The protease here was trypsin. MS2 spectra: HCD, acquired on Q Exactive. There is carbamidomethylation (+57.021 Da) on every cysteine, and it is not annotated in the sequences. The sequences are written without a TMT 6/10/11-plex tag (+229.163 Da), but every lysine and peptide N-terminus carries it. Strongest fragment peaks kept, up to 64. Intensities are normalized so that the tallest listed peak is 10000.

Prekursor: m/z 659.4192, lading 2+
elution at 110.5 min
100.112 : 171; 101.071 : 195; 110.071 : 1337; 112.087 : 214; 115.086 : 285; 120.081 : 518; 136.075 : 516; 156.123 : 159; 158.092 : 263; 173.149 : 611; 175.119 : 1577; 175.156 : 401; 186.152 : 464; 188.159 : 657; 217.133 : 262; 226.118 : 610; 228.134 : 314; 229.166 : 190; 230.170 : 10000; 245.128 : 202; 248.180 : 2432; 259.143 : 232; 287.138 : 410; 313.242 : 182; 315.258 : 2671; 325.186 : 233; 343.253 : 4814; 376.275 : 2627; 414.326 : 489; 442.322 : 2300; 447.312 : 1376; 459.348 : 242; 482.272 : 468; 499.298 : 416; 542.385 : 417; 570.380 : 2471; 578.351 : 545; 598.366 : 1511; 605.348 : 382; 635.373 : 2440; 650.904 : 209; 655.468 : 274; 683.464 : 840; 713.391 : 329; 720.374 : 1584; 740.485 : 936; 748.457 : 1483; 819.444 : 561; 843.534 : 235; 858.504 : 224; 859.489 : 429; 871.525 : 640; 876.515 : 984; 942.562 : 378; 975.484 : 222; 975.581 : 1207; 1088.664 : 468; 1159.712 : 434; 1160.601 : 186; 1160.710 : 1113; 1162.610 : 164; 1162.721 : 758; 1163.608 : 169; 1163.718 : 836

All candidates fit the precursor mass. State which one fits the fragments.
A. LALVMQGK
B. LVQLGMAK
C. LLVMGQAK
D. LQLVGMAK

B, sequence LVQLGMAK.

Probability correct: 99%
Marked peaks: {"Q immonium": 101.071, "int(VQ)": 228.134, "whole tag": 230.170, "a1": 315.258, "b1": 343.253, "y1": 376.275, "a2": 414.326, "b2": 442.322, "y2": 447.312, "a3": 542.385, "b3": 570.380, "y3": 578.351, "y4": 635.373, "p-NH3²⁺": 650.904, "a4": 655.468, "b4": 683.464, "b5": 740.485, "y5": 748.457, "a6": 843.534, "y6-NH3": 859.489, "b6": 871.525, "y6": 876.515, "b7": 942.562, "y7": 975.581}
Likely co-fragmented peptide: LFDDVPQVR, charge 2, m/z 659.37; its peaks: y1 175.119, y4 499.298, y5 598.366, b3 605.348, y6 713.391, b4 720.374, b5 819.444, y8 975.484